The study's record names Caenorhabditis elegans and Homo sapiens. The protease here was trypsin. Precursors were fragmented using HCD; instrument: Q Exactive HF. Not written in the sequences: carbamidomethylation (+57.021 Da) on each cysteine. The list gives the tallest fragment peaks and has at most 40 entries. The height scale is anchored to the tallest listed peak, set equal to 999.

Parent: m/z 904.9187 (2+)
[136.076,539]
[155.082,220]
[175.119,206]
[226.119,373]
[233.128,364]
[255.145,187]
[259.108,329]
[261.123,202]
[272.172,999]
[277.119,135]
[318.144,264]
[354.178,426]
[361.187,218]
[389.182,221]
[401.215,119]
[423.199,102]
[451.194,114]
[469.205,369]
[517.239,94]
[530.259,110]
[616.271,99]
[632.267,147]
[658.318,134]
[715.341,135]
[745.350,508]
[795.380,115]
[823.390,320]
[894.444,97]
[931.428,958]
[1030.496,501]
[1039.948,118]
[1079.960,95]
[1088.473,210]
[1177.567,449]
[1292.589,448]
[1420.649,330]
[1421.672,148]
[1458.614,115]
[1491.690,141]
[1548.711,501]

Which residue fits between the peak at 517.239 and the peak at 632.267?
Difference 115.028, in line with aspartate (D) (residue mass 115.027).

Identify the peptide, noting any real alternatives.
* YPGAQDFVWSQEEPR - high

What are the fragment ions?
136.076 immonium Y, 155.082 internal PG, 175.119 y1, 226.119 internal PGA, 233.128 a2, 255.145 y2-NH3, 261.123 b2, 272.172 y2, 318.144 b3, 354.178 internal PGAQ, 361.187 a4, 389.182 b4, 401.215 y3, 469.205 internal PGAQD, 517.239 b5, 530.259 y4, 616.271 internal PGAQDF, 632.267 b6, 658.318 y5, 745.350 y6, 823.390 y14²⁺, 931.428 y7, 1030.496 y8, 1177.567 y9, 1292.589 y10, 1420.649 y11, 1491.690 y12, 1548.711 y13